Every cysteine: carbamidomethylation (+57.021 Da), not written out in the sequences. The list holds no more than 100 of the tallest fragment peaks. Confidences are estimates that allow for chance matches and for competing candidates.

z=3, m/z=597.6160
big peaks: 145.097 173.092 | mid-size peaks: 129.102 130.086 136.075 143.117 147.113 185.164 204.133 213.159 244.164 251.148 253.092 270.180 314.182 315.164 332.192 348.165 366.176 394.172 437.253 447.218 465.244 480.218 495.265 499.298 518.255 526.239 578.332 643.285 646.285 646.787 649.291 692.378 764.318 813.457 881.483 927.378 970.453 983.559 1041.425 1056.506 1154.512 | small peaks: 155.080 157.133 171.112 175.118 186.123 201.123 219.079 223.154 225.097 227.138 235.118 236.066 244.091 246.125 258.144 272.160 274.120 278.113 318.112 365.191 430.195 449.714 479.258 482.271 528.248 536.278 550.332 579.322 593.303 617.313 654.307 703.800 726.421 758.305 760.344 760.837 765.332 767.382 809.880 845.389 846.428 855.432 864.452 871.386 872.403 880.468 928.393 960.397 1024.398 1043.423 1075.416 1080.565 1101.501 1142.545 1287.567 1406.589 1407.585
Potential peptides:
1) TAVIDHLNYDMADQGK | confident
Molecular formula: C76H119N21O27S
Monoisotopic mass: 1789.8305 Da
Explained intensity: 65%
Bond coverage: 15 of 15
Observed mass: 1789.826 Da
Annotation:
a2 145.097
b2 173.092
IDH internal 366.176
y3-NH3 315.164
y9 1041.425
immonium Y 136.075
DH internal 253.092
y5 518.255
y2 204.133
VI-CO internal 185.164
y1-H2O 129.102
y6 649.291
y3 332.192
y3-H2O 314.182
y10 1154.512
y4 447.218
y7 764.318
VIDH internal 465.244
y8 927.378
y1 147.113
VI internal 213.159
HL internal 251.148
a3 244.164
y1-NH3 130.086
y11(2+) isotope 646.787
AV-CO internal 143.117
DHLN internal 480.218
y11(2+) 646.285
HL-CO internal 223.154
DH-CO internal 225.097
y14(2+) 809.880
IDHL internal 479.258
y12(2+) 703.800
b3 272.160
y2-H2O 186.123
y4-NH3 430.195
DQ internal 244.091
y9-NH3 1024.398
b8 864.452
y12 isotope 1407.585
NY internal 278.113
y12 1406.589
y13(2+) 760.344
b10 1142.545
AV internal 171.112
HLN internal 365.191
b2-H2O 155.080
y15(2+) 845.389
DMA internal 318.112

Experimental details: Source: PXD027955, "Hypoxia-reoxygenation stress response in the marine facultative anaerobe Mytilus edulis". The specimen is from Mytilus edulis. Conditions of this sample: material: digestive gland mitochondria; extract: phosphoprotein enrichment; treatment: normoxic control. Peptides were generated by digestion with trypsin. Instrument used: Q Exactive.